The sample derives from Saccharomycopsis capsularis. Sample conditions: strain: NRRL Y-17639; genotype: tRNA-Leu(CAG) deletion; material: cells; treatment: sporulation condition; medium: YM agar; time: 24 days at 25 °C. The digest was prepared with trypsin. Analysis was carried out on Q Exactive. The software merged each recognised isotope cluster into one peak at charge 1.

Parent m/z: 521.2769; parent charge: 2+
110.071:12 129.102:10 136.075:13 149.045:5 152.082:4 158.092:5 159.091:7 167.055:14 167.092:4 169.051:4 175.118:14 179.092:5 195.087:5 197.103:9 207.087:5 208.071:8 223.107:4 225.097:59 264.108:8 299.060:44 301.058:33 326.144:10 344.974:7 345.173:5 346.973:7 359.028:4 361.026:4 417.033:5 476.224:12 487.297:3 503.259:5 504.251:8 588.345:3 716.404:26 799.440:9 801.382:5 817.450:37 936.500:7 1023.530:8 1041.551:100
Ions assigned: 175.12 y1; 487.30 y5; 588.35 y6; 716.40 y8; 817.45 y9; 225.10 b2; 326.14 b3; 158.09 y1-NH3; 799.44 y9-H2O; 936.50 y10-H2O; 207.09 b2-H2O; 197.10 a2; 110.07 imm(H)
Matches: {"SHTGATAIAGR": "99%"}
PTMs: none
Formula: C42H72N16O15
Precursor mass error: +2.8 ppm
Backbone bonds with an ion: 5 of 10
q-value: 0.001
Protein: Small ribosomal subunit protein uS2 (RPS0, A0AAV5QVG1)
Order not shown by the fragments: S1-H2, G4-A5, A7-G10